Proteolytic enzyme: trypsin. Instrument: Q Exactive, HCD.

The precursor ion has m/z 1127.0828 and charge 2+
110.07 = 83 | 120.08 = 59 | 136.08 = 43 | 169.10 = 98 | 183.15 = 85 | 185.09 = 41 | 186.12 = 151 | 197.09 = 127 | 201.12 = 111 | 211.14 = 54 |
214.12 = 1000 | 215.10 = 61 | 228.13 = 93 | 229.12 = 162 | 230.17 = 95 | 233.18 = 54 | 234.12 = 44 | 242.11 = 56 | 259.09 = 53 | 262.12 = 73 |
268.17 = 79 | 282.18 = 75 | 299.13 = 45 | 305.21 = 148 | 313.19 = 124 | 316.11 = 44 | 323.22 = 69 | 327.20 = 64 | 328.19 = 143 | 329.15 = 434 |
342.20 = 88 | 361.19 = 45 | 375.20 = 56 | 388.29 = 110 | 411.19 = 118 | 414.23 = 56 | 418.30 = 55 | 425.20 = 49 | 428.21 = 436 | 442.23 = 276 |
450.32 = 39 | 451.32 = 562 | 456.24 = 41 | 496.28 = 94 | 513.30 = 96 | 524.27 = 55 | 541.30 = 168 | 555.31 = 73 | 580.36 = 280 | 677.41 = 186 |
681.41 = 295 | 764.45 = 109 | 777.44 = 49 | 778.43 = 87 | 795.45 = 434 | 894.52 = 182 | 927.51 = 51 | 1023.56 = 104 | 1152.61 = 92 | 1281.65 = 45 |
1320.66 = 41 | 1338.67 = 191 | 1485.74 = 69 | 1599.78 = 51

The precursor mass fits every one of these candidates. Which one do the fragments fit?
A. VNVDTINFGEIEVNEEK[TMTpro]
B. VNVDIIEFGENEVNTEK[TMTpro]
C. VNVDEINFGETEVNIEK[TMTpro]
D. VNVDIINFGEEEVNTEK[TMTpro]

D = VNVDIINFGEEEVNTEK[TMTpro]. Tally of matched b and y ions: 5 for A, 11 for B, 5 for C and 15 for D.

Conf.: confident
Marked peaks:
| m/z | ion |
|---|---|
| 214.12 | b(2) |
| 451.32 | y(1) |
| 428.21 | b(4) |
| 329.15 | int. NVD |
| 795.45 | y(4) |
| 681.41 | y(3) |
| 580.36 | y(2) |
| 442.23 | int. NVDI |
| 1338.67 | y(9) |
| 894.52 | y(5) |
| 541.30 | b(5) |
| 229.12 | int. DI |
| 186.12 | a(2) |
| 305.21 | intact tag |
| 328.19 | int. VDI |
| 197.09 | b(2)-NH3 |
| 313.19 | b(3) |
| 411.19 | b(4)-NH3 |
| 201.12 | int. DI-CO |
| 1023.56 | y(6) |
| 513.30 | a(5) |
| 228.13 | int. IN |
| 1152.61 | y(7) |
| 342.20 | int. DII |
| 778.43 | y(4)-NH3 |
| 262.12 | int. NF |
| 1485.74 | y(10) |
| 215.10 | int. VD |
| 120.08 | immonium F |
| 375.20 | int. INF |
| 524.27 | b(5)-NH3 |
| 259.09 | int. EE |
| 1599.78 | y(11) |
| 777.44 | y(4)-H2O |
| 1281.65 | y(8) |
| 316.11 | int. GEE |
| 234.12 | int. NF-CO |
| 1320.66 | y(9)-H2O |
| 456.24 | int. DIIN |